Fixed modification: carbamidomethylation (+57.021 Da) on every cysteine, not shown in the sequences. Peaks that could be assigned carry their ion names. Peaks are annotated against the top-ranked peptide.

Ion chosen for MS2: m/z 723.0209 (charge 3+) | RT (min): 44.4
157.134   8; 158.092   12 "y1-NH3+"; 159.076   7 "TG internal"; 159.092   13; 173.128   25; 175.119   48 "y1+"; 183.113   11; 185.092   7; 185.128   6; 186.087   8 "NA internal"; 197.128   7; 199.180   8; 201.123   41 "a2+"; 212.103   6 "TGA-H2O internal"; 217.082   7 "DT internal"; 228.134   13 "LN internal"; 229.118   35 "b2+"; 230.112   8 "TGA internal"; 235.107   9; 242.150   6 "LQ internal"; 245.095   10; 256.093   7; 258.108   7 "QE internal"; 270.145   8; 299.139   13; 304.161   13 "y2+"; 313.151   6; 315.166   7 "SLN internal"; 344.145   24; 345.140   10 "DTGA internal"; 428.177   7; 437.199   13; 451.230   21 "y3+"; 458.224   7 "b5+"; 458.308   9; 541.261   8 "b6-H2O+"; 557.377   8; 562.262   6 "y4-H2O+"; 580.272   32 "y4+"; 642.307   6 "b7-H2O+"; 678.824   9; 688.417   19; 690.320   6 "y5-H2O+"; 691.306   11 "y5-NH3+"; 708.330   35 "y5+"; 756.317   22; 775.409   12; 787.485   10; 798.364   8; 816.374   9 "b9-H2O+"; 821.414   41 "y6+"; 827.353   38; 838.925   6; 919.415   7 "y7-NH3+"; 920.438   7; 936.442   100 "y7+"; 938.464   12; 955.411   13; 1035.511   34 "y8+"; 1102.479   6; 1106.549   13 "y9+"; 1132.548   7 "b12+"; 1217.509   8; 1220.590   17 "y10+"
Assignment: IDTGATTSSLNAVDLQEFER - 0.99
Mods: none | Explained intensity: 61% | Bonds covered: 12 of 19 | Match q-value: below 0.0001 | Precursor neutral mass: 2166.041 Da | Order not shown by the fragments: I1-D2, T3-A5, T6-L10

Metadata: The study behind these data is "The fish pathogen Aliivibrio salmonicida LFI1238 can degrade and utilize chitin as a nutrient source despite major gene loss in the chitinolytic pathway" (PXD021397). Source organism: Aliivibrio salmonicida LFI1238. Experimental condition: strain: LFI1238; medium: minimal medium with 1% beta-chitin as sole carbon source; time: mid-exponential phase. The digestion used trypsin. Fragmentation was carried out by HCD, with Q Exactive as the instrument.